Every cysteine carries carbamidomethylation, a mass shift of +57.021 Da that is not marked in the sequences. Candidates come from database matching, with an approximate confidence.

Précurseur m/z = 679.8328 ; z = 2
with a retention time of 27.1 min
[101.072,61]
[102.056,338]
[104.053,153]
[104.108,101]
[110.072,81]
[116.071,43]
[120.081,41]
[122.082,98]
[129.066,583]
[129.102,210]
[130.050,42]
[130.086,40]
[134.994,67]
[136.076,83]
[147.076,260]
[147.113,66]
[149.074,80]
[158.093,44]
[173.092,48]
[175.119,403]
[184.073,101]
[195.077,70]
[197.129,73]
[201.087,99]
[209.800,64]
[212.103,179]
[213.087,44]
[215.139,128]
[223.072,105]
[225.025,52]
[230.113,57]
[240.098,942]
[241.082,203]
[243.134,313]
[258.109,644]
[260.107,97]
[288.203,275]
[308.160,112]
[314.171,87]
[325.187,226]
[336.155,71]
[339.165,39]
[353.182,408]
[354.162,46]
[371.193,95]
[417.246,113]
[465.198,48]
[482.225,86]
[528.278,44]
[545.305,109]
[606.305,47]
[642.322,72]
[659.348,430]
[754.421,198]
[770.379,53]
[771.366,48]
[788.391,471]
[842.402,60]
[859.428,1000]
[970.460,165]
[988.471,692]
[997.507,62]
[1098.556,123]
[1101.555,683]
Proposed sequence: EQLEAENQELR (almost certain)
Modifications: none; Formula: C55H91N17O23; Calculated monoisotopic mass: 1357.6474 Da; Matched intensity: 70%; Backbone bonds with an ion: 9 of 10; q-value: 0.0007; Residues whose order the peaks leave open: E1-Q2
Labelled peaks: 101.07 (immonium Q) | 102.06 (a1) | 158.09 (y1-NH3) | 173.09 (internal EA-CO) | 175.12 (y1) | 201.09 (internal EA) | 215.14 (internal LE-CO) | 230.11 (a2) | 240.10 (b2-H2O) | 241.08 (b2-NH3) | 243.13 (internal LE) | 258.11 (b2) | 288.20 (y2) | 314.17 (internal LEA) | 353.18 (b3-H2O) | 354.16 (b3-NH3) | 371.19 (b3) | 417.25 (y3) | 482.23 (b4-H2O) | 528.28 (y4-NH3) | 545.31 (y4) | 606.31 (y10-H2O²⁺) | 642.32 (y5-NH3) | 659.35 (y5) | 770.38 (y6-H2O) | 771.37 (y6-NH3) | 788.39 (y6) | 842.40 (y7-NH3) | 859.43 (y7) | 970.46 (y8-H2O) | 988.47 (y8) | 1101.56 (y9)

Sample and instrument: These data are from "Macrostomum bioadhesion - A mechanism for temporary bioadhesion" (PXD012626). Sample origin: Macrostomum lignano. The digesting enzyme was trypsin. The mass spectrometer used was Q Exactive, with HCD as the fragmentation method.